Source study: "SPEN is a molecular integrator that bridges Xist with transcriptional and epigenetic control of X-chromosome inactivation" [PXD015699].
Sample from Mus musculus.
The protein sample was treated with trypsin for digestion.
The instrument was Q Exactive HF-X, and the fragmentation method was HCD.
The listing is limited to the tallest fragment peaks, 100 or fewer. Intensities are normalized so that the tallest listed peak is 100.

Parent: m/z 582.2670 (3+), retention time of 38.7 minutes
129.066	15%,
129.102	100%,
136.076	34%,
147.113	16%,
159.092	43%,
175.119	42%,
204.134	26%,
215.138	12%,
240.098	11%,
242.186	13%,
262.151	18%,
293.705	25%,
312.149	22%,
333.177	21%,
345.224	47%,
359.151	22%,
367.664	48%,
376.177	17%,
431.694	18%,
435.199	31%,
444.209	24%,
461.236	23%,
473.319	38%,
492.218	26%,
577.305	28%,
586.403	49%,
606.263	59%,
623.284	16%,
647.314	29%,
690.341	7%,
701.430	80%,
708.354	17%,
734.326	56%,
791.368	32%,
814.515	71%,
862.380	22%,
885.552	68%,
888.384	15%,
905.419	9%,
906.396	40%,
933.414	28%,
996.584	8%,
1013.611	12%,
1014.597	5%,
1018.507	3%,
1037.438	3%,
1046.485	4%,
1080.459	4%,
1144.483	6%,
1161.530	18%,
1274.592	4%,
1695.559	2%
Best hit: LKEYSSMDGSWQEGK
Match confidence: 0.99
Mods: none
Mass error: +1.0 ppm
Matched intensity: 32%
Cleavages seen: 9 of 14
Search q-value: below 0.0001
From protein: Sphingosine-1-phosphate lyase 1 (Sgpl1, Q8R0X7)
Location: 130-144
Observed mass: 1743.779 Da
Residues the ladder does not order: L1-K2, E3-S6, G9-S10
Fragment matches:
y1: 147.113
y2: 204.134
y3: 333.177
y4: 461.236
y5: 647.314
y7: 791.368
y8: 906.396
y9: 1037.438
b2: 242.186
b6: 708.354
y1-H2O: 129.102
y4-NH3: 444.209
y8-H2O: 888.384
b6-H2O: 690.341
b10-H2O: 1080.459
Y immonium: 136.076
W immonium: 159.092
Further peaks fit a co-eluting peptide: RYDGNQQALDLKGLR (3+, m/z 582.98): y1 175.119, y3 345.224, b3 435.199, y4 473.319, b4 492.218, y5 586.403, b5 606.263, y6 701.430, b6 734.326, y7 814.515, b7 862.380, y8 885.552, b8 933.414, y9 1013.611, b10 1161.530